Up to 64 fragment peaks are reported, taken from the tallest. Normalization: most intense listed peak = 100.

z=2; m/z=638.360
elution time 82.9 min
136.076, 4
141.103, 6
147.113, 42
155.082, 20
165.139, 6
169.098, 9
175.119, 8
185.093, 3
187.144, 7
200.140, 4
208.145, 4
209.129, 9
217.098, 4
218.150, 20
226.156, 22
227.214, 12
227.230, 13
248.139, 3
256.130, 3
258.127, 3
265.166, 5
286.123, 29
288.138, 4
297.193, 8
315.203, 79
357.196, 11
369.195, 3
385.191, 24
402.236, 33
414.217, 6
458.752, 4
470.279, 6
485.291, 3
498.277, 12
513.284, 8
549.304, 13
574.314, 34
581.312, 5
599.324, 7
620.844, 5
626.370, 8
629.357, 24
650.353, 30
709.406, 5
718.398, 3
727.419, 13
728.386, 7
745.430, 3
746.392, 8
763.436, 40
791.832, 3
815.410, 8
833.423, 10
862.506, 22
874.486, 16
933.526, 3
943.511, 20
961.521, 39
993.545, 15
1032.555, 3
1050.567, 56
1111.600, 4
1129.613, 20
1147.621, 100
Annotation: 141.103 -> internal PA-CO; 147.113 -> y1; 155.082 -> internal PG; 169.098 -> internal PA; 185.093 -> internal SP; 200.140 -> y2-H2O; 208.145 -> b2-H2O; 209.129 -> b2-NH3; 218.150 -> y2; 226.156 -> b2; 256.130 -> internal SPA; 265.166 -> b3-H2O; 286.123 -> internal PGM; 288.138 -> internal GMV; 297.193 -> y3-H2O; 315.203 -> y3; 385.191 -> internal PGMV; 402.236 -> y4; 414.217 -> b4; 485.291 -> a5; 498.277 -> internal PGMVL; 513.284 -> b5; 549.304 -> y5; 574.314 -> y11++; 599.324 -> internal PGMVLT; 626.370 -> b6; 629.357 -> p-H2O++; 650.353 -> y6; 709.406 -> b7-H2O; 727.419 -> b7; 745.430 -> y7-H2O; 763.436 -> y7; 862.506 -> y8; 874.486 -> b8; 933.526 -> a9; 943.511 -> b9-H2O; 961.521 -> b9; 993.545 -> y9; 1032.555 -> y10-H2O; 1050.567 -> y10; 1111.600 -> b11-H2O; 1129.613 -> b11; 1147.621 -> y11
Proposed peptides: {"KPGMVLTFSPAK": "confident"}
Mods: none | Calculated mass: 1274.7057 Da | Intensity explained: 86% | Bonds covered: 11 of 11 | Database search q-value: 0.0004 | Protein match: Elongation factor 1-alpha (eef1a1l3, Q7ZWA1) | Protein positions: 298-309 | Precursor neutral mass: 1274.705 Da | Peptide ends: one end was not made by the enzyme | Order taken from the database: none

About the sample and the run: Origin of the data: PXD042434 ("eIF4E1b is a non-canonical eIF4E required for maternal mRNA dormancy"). The sample derives from Danio rerio. Proteins were subjected to digestion with trypsin. Fragmentation used: HCD.